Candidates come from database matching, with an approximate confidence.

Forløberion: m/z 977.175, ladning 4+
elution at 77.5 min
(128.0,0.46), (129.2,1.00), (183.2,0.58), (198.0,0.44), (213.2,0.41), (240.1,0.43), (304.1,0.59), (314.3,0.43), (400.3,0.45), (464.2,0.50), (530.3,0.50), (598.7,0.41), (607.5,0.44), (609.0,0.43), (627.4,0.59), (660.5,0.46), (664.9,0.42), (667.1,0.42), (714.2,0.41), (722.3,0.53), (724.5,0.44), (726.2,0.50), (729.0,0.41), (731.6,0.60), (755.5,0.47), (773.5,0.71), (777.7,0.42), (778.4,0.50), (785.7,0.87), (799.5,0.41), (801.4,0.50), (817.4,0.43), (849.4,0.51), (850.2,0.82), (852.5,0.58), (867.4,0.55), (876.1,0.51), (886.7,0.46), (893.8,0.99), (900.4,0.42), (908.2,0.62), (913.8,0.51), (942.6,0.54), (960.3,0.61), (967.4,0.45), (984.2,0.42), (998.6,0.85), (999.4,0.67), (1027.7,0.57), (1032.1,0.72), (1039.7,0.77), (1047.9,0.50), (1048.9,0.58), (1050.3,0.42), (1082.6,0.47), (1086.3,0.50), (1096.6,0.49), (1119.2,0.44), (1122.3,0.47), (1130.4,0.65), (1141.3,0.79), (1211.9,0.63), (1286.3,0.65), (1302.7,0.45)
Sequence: not identified
Precursor neutral mass: 3904.671 Da

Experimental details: The specimen is from Saccharomyces cerevisiae. The protease here was trypsin. The instrument in this experiment was Orbitrap Fusion Lumos. Fragment tolerance: 0.5 m/z.